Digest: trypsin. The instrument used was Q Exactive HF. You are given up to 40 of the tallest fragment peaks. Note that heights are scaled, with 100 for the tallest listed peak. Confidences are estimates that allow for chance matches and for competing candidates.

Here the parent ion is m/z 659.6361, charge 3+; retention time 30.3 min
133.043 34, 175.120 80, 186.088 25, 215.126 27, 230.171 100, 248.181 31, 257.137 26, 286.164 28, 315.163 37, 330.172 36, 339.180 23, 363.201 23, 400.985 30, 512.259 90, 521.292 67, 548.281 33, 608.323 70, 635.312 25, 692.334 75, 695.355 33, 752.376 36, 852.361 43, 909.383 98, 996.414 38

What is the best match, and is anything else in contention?
[TMT6plex]-YGASSGQTSGC[Carbamidomethyl]GSGQSTR
Posterior probability: 99%
Other contenders: none found

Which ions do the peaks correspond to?
175.120 = y1, 363.201 = y3, 548.281 = y5, 635.312 = y6, 692.334 = y7, 852.361 = y8, 909.383 = y9, 996.414 = y10, 521.292 = b3, 608.323 = b4, 695.355 = b5, 752.376 = b6, 186.088 = int GQ, 133.043 = Imm-C(cam), 230.171 = whole tag

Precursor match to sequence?
The computed m/z is 659.6358; the error is therefore +0.4 ppm.

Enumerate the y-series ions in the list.
y1, y3, y5, y6, y7, y8, y9 and y10.

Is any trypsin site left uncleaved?
No.

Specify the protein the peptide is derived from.
Hornerin (Hrnr, Q8VHD8), residues 577 to 594.